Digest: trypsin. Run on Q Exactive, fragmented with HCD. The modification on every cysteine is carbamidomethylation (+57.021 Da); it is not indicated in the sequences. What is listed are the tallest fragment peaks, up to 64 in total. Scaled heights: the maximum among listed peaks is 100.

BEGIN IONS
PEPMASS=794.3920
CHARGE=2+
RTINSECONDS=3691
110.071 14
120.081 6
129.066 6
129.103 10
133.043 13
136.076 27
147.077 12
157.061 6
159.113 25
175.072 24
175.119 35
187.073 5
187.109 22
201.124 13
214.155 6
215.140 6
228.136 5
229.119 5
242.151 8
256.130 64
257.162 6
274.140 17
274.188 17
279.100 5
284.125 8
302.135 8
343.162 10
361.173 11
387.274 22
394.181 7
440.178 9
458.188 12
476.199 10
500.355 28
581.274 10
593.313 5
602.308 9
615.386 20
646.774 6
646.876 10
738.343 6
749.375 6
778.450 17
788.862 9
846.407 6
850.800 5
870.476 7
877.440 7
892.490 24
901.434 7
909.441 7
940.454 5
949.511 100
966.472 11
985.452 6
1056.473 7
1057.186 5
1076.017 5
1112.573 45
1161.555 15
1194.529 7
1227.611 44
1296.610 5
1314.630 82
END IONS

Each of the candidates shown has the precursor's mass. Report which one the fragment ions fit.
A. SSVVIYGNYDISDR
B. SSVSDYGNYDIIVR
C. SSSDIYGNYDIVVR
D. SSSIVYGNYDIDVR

Candidate B.

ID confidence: confident
Peak assignments: 136.076 [imm Y]; 147.077 [a2]; 157.061 [b2-H2O]; 159.113 [internal SV-CO]; 175.072 [b2]; 175.119 [y1]; 187.109 [internal SV]; 201.124 [internal DI-CO]; 229.119 [internal DI]; 256.130 [b3-H2O]; 257.162 [y2-NH3]; 274.140 [b3]; 274.188 [y2]; 279.100 [internal DY]; 284.125 [internal VSD-H2O]; 302.135 [internal VSD]; 343.162 [b4-H2O]; 361.173 [b4]; 387.274 [y3]; 458.188 [b5-H2O]; 476.199 [b5]; 500.355 [y4]; 615.386 [y5]; 778.450 [y6]; 892.490 [y7]; 949.511 [y8]; 1112.573 [y9]; 1227.611 [y10]; 1296.610 [y11-H2O]; 1314.630 [y11]